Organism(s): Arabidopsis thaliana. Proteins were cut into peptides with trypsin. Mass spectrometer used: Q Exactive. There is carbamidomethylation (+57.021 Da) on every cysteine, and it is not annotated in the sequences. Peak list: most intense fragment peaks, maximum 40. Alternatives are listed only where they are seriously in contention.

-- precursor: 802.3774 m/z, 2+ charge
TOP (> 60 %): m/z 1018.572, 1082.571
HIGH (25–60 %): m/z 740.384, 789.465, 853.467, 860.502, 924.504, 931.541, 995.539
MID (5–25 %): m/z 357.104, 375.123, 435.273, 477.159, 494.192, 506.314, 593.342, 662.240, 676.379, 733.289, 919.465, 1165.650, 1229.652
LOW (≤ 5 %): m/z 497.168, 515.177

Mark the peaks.
1082.57 y10, 1018.57 y10-CH4SO, 924.50 y8, 860.50 y8-CH4SO, 995.54 y9, 853.47 y7, 931.54 y9-CH4SO, 789.47 y7-CH4SO, 740.38 y6, 1229.65 y11, 375.12 b4, 676.38 y6-CH4SO, 1165.65 y11-CH4SO, 593.34 y5, 357.10 b4-H2O, 435.27 y3, 506.31 y4, 733.29 b8-H2O, 662.24 b7-H2O

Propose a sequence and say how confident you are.
* DGSDFSAAIM(+15.99)SALFR - confident, 99%